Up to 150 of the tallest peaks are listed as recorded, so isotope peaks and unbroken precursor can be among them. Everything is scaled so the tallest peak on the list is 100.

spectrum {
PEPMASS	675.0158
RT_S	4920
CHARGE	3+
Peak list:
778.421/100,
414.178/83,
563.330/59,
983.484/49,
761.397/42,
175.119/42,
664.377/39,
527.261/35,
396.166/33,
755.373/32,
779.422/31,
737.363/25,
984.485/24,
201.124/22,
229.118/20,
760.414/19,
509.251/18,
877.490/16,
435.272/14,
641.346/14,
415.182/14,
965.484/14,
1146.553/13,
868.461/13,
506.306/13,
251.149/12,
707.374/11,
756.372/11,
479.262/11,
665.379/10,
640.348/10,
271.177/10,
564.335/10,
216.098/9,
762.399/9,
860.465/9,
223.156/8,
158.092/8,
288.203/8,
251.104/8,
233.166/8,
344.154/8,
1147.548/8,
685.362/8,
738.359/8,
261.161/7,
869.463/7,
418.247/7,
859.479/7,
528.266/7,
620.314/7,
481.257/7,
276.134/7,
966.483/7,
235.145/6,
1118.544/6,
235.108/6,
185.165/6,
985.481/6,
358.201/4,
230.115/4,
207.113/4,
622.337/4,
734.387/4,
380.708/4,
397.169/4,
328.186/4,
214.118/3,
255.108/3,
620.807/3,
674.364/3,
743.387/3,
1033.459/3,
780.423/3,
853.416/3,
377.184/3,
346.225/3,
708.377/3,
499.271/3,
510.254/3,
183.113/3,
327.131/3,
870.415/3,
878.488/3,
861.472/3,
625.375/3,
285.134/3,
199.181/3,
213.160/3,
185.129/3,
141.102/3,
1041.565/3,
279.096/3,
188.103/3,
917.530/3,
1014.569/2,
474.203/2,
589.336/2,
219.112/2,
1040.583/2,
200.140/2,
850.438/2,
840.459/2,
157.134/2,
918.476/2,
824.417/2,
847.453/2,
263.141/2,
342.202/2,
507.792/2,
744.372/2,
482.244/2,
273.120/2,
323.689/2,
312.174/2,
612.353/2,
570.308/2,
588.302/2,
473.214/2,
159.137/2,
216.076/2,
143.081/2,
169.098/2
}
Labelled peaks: 175.119 y(1); 288.203 y(2); 435.272 y(3); 506.306 y(4); 563.330 y(5); 664.377 y(6); 778.421 y(7); 877.490 y(8); 414.178 b(3); 527.261 b(4); 640.348 b(5); 755.373 b(6); 868.461 b(7); 983.484 b(8); 1146.553 b(9); 158.092 y(1)-NH3; 271.177 y(2)-NH3; 418.247 y(3)-NH3; 323.689 y(6)-H2O++; 760.414 y(7)-H2O; 761.397 y(7)-NH3; 380.708 y(7)-H2O++; 859.479 y(8)-H2O; 860.465 y(8)-NH3; 396.166 b(3)-H2O; 509.251 b(4)-H2O; 622.337 b(5)-H2O; 737.363 b(6)-H2O; 499.271 a(4); 612.353 a(5); 840.459 a(7); 188.103 internal NT-CO; 201.124 internal LD-CO; 214.118 internal VN; 216.098 internal NT; 219.112 internal AF; 223.156 internal HI-CO; 229.118 internal LD; 230.115 internal TGA; 233.166 internal FI-CO; 235.145 internal YV-CO; 251.104 internal DY-CO; 251.149 internal HI; 255.108 internal NTG-H2O; 261.161 internal FI; 263.141 internal YV; 273.120 internal NTG; 276.134 internal GAF; 279.096 internal DY; 285.134 internal FH; 342.202 internal ILD; 377.184 internal YVN; 479.262 internal HILD; 397.169 b(3)-H2O isotope; 415.182 b(3) isotope; 510.254 b(4)-H2O isotope; 528.266 b(4) isotope; 564.335 y(5) isotope; 665.379 y(6) isotope; 756.372 b(6) isotope; 762.399 y(7)-NH3 isotope; 779.422 y(7) isotope; 780.423 y(7) 2nd isotope; 861.472 y(8)-NH3 isotope; 869.463 b(7) isotope; 878.488 y(8) isotope; 984.485 b(8) isotope; 985.481 b(8) 2nd isotope; 1147.548 b(9) isotope
Shortlist: {"EFHILDIDYVNTGAFIR": "99%"}
PTMs: none | Precursor error: +2.2 ppm | Intensity explained: 83% | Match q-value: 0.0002 | Neutral mass: 2022.026 Da

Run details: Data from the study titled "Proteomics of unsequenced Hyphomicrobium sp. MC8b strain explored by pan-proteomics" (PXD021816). The sample originates from Hyphomicrobium sp. MC8b. Experimental condition: strain: MC8b; material: cells; medium: mineral minimal medium; time: exponential phase; genome: PRJEB40967. Enzymatic digestion was performed using trypsin. Measurements were performed with Q Exactive HF as the instrument.